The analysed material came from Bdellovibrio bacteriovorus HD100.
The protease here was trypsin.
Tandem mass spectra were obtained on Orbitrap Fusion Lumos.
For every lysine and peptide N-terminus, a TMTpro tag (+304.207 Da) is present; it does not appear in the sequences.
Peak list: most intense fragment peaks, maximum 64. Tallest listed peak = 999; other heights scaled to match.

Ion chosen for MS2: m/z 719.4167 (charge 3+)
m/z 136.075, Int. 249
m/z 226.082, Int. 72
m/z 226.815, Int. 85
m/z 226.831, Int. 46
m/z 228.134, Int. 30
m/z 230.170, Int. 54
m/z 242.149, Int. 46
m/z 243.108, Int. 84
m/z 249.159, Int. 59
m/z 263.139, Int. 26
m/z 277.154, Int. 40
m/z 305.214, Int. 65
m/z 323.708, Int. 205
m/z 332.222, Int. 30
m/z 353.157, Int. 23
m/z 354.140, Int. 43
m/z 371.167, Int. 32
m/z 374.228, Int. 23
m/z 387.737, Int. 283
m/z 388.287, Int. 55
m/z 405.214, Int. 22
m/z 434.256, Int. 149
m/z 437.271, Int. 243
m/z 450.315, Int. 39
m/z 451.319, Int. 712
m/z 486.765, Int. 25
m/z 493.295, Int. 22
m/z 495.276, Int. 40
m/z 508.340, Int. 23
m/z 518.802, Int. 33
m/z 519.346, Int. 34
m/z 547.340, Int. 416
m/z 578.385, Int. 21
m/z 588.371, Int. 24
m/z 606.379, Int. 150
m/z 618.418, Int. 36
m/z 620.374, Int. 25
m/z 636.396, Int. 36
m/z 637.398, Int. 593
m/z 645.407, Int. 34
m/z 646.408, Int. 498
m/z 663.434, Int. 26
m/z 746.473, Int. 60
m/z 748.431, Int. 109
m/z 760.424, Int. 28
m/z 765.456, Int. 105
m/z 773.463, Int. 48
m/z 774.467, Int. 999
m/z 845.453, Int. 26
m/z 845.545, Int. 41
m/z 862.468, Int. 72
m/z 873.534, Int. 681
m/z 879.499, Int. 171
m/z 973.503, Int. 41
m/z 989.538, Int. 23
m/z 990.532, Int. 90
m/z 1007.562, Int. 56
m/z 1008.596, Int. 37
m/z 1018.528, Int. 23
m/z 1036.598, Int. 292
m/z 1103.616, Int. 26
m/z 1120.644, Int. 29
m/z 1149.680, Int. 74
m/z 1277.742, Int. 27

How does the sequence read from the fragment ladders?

Converting the precursor at m/z 719.4167 (3+) to neutral mass gives 2155.228 Da.

Start at 19.018 (water plus a proton) and follow the y series from the C-terminus:
y1 451.319: +432.301 = K(+304.21)
y2 637.398: +186.079 = W
y3 765.456: +128.058 = Q
y4 879.499: +114.043 = N
y5 1007.562: +128.063 = Q
y6 1120.644: +113.082 = L/I
MH+ minus the last y ion: 1035.59 = an open gap

Reading from the N-terminal end, the b series starts at a proton (1.007):
b1 434.256: +433.249 = E with the terminal +304.21
b2 547.340: +113.084 = L/I
b3 646.408: +99.068 = V
b4 774.467: +128.059 = Q
b5 873.534: +99.067 = V
b6 1036.598: +163.064 = Y
b7 1149.680: +113.082 = L/I
b8 1277.742: +128.062 = Q

The peptide matched here is ELVQVYLQNQWK; its mass is calculated as 2155.229 Da. The steps do not tell L from I, so the letters chosen there are not shown by the ladders.

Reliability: secure, 99%
Peaks accounted for:
ion	m/z
y1 +K	451.32
y2 +W	637.40
y3 +Q	765.46
y4 +N	879.50
y5 +Q	1007.56
y6 +L	1120.64
b1 +E	434.26
b2 +L	547.34
b3 +V	646.41
b4 +Q	774.47
b5 +V	873.53
b6 +Y	1036.60
b7 +L	1149.68
b8 +Q	1277.74
y2-NH3	620.37
y3-NH3	748.43
y4-NH3	862.47
y5-NH3	990.53
y6-NH3	1103.62
a2	519.35
a3	618.42
a4	746.47
a5	845.55
a6	1008.60
internal-VQ	228.13
internal-LQ	242.15
internal-QN	243.11
internal-YL-CO	249.16
internal-VY	263.14
internal-YL	277.15
internal-QNQ	371.17
internal-YLQ	405.21
imm. Y	136.08
cleaved tag	305.21